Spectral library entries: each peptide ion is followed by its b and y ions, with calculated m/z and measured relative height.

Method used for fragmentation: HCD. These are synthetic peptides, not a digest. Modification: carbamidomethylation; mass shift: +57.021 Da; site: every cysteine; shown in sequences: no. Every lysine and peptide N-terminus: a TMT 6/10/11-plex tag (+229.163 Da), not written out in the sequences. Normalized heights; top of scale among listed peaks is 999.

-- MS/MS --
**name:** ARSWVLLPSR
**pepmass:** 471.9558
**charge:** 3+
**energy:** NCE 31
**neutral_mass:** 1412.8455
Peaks
- 175.12/40 (y1+)
- 359.20/30 (y3+)
- 415.25/10 (b5++)
- 471.79/60 (b6++)
- 472.29/999 (y4+)
- 528.33/80 (b7++)
- 585.37/40 (y5+)
- 620.37/30 (b9++)
- 684.44/10 (y6+)

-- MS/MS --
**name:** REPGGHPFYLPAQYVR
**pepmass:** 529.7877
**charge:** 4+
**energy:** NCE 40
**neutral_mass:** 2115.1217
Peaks
- 175.12/160 (y1+)
- 258.16/30 (b2++)
- 274.19/20 (y2+)
- 288.49/50 (b6+++)
- 320.85/20 (b7+++)
- 363.71/80 (b5++)
- 367.20/50 (y6++)
- 369.87/20 (b8+++)
- 386.27/20 (b1+)
- 424.22/30 (b9+++)
- 432.24/999 (b6++)
- 437.25/60 (y3+)
- 480.76/180 (b7++)
- 515.31/30 (b2+)
- 554.30/300 (b8++)
- 565.31/110 (y4+)
- 635.83/100 (b9++)
- 636.35/250 (y5+)
- 692.37/10 (b10++)
- 726.41/90 (b5+)
- 733.40/559 (y6+)
- 846.48/70 (y7+)
- 863.47/100 (b6+)
- 1009.55/60 (y8+)

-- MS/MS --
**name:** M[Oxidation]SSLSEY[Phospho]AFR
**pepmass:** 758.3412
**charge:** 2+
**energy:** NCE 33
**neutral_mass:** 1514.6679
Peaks
- 175.12/999 (y1+)
- 322.19/130 (y2+)
- 377.21/390 (b1+)
- 393.22/120 (y3+)
- 464.24/80 (b2+)
- 551.27/100 (b3+)
- 636.25/350 (y4+)
- 664.35/190 (b4+)
- 765.30/90 (y5+)
- 852.33/290 (y6+)
- 880.43/210 (b6+)
- 965.41/130 (y7+)
- 1052.44/260 (y8+)
- 1123.46/110 (b7+)
- 1139.48/340 (y9+)
- 1194.50/130 (b8+)
- 1341.56/100 (b9+)

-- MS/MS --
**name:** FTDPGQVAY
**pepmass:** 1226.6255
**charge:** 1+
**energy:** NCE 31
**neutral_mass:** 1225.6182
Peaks
- 377.24/80 (b1+)
- 478.29/70 (b2+)
- 593.31/999 (b3+)
- 634.32/50 (y6+)
- 690.37/20 (b4+)
- 747.39/60 (b5+)
- 875.45/270 (b6+)
- 974.51/160 (b7+)
- 1045.55/90 (b8+)

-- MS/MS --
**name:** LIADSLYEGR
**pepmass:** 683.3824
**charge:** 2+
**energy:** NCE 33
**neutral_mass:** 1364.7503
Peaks
- 175.12/220 (y1+)
- 232.14/869 (y2+)
- 343.25/739 (b1+)
- 361.18/40 (y3+)
- 456.34/340 (b2+)
- 524.25/50 (y4+)
- 527.38/120 (b3+)
- 637.33/40 (y5+)
- 642.40/879 (b4+)
- 724.36/999 (y6+)
- 729.43/250 (b5+)
- 839.39/110 (y7+)
- 842.52/340 (b6+)
- 910.43/270 (y8+)
- 1005.58/150 (b7+)
- 1023.51/380 (y9+)
- 1134.62/250 (b8+)
- 1191.65/70 (b9+)

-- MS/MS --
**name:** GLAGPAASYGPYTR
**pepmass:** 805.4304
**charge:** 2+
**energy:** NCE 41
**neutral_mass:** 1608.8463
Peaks
- 175.12/500 (y1+)
- 276.17/80 (y2+)
- 287.19/999 (b1+)
- 400.28/719 (b2+)
- 422.20/60 (y7++)
- 439.23/10 (y3+)
- 471.31/509 (b3+)
- 528.33/619 (b4+)
- 536.28/140 (y4+)
- 593.30/180 (y5+)
- 625.39/50 (b5+)
- 696.42/360 (b6+)
- 756.37/90 (y6+)
- 767.46/230 (b7+)
- 843.40/90 (y7+)
- 854.49/210 (b8+)
- 914.44/70 (y8+)
- 985.47/40 (y9+)
- 1017.56/40 (b9+)
- 1074.58/100 (b10+)
- 1082.53/100 (y10+)
- 1139.55/140 (y11+)
- 1210.59/110 (y12+)
- 1323.67/30 (y13+)

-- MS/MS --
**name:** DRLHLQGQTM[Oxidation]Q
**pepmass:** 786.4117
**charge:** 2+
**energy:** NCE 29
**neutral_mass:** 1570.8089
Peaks
- 147.08/420 (y1+)
- 294.11/330 (y2+)
- 345.20/509 (b1+)
- 395.16/220 (y3+)
- 432.77/110 (b5++)
- 496.80/659 (b6++)
- 501.30/220 (b2+)
- 525.31/270 (b7++)
- 580.24/110 (y5+)
- 589.34/909 (b8++)
- 639.86/809 (b9++)
- 708.30/100 (y6+)
- 713.38/999 (b10++)
- 751.44/440 (b4+)
- 864.53/400 (b5+)
- 958.44/120 (y8+)
- 992.58/440 (b6+)
- 1049.61/120 (b7+)
- 1177.66/280 (b8+)
- 1227.63/140 (y10+)

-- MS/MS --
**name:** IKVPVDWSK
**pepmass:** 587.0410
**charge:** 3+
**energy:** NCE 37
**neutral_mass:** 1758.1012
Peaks
- 343.25/120 (b1+)
- 350.76/470 (b2++)
- 376.28/170 (y1+)
- 400.29/669 (b3++)
- 448.82/50 (b4++)
- 463.31/290 (y2+)
- 480.77/30 (y6++)
- 498.35/190 (b5++)
- 555.87/999 (b6++)
- 648.91/50 (b7++)
- 649.39/699 (y3+)
- 692.42/40 (b8++)
- 700.51/140 (b2+)
- 708.93/150 (y8++)
- 764.41/340 (y4+)
- 799.58/120 (b3+)
- 863.48/80 (y5+)
- 960.54/559 (y6+)
- 995.70/20 (b5+)
- 1059.60/70 (y7+)
- 1110.73/80 (b6+)
- 1296.81/10 (b7+)

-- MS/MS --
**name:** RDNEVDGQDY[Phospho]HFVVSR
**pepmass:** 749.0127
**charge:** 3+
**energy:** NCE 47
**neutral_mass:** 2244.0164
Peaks
- 175.12/999 (y1+)
- 193.64/100 (b1++)
- 251.15/509 (b2++)
- 262.15/539 (y2+)
- 308.17/230 (b3++)
- 361.22/599 (y3+)
- 372.70/859 (b4++)
- 386.27/190 (b1+)
- 422.23/140 (b5++)
- 460.29/699 (y4+)
- 479.74/989 (b6++)
- 494.23/30 (y7++)
- 501.30/200 (b2+)
- 508.25/140 (b7++)
- 572.28/140 (b8++)
- 607.36/919 (y5+)
- 615.34/120 (b3+)
- 629.80/679 (b9++)
- 744.42/440 (y6+)
- 751.33/70 (y12++)
- 843.45/80 (b5+)
- 958.48/260 (b6+)
- 987.44/100 (y7+)
- 1015.50/50 (b7+)
- 1102.47/50 (y8+)
- 1258.59/140 (b9+)
- 1287.55/40 (y10+)

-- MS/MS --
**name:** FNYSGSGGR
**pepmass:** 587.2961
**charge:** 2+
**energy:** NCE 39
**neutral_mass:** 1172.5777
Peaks
- 175.12/899 (y1+)
- 232.14/90 (y2+)
- 289.16/120 (y3+)
- 376.19/90 (y4+)
- 377.24/669 (b1+)
- 433.22/290 (y5+)
- 491.28/999 (b2+)
- 520.25/490 (y6+)
- 654.34/659 (b3+)
- 683.31/430 (y7+)
- 741.38/400 (b4+)
- 797.35/969 (y8+)
- 798.40/709 (b5+)
- 885.43/500 (b6+)
- 942.45/310 (b7+)
- 999.47/559 (b8+)

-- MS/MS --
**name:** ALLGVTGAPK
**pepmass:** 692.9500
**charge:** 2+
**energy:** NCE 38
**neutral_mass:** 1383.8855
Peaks
- 301.21/490 (b1+)
- 376.28/120 (y1+)
- 414.29/599 (b2+)
- 473.33/999 (y2+)
- 527.38/320 (b3+)
- 544.37/80 (y3+)
- 584.40/360 (b4+)
- 601.39/240 (y4+)
- 683.47/240 (b5+)
- 702.43/300 (y5+)
- 784.51/120 (b6+)
- 801.50/70 (y6+)
- 841.53/160 (b7+)
- 858.52/300 (y7+)
- 912.57/250 (b8+)
- 971.61/140 (y8+)
- 1084.69/60 (y9+)